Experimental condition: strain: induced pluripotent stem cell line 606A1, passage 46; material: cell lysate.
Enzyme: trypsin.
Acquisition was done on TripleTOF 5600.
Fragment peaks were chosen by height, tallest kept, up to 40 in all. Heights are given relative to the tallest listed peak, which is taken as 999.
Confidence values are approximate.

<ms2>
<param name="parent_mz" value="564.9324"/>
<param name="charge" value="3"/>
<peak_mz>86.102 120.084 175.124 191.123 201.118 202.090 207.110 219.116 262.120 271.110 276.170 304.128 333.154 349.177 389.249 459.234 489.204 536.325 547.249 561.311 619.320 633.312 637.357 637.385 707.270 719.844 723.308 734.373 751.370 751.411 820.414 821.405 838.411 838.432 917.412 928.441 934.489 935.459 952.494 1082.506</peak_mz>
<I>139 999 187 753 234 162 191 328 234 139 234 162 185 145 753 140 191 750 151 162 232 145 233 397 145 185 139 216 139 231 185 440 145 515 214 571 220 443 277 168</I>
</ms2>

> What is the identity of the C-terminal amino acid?
Arginine (R)

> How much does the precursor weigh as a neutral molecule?
Applying (m/z − 1.00728) × 3 yields 1691.775 Da.

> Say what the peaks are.
276.170,y2 +TR
389.249,y3 +L
536.325,y4 +F
637.357,y5 +T
751.411,y6 +N
838.432,y7 +S
952.494,y8 +N
219.116,b2 +AF
333.154,b3 +N
734.373,y6-NH3
821.405,y7-NH3
934.489,y8-H2O
935.459,y8-NH3
1082.506,y9-NH3
489.204,b5-H2O
723.308,b7-H2O
262.120,int FN

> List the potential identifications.
1. AFNSSSFNSNTFLTR | 0.99

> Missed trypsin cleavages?
None were missed.

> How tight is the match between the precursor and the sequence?
theoretical_mz=564.9374; error=-8.8 ppm.

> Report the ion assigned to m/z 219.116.
m/z 219.116 is labelled b2, which refers to the first 2 residues (AF), charge 1+.

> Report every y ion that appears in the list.
y2, y3, y4, y5, y6, y7 and y8.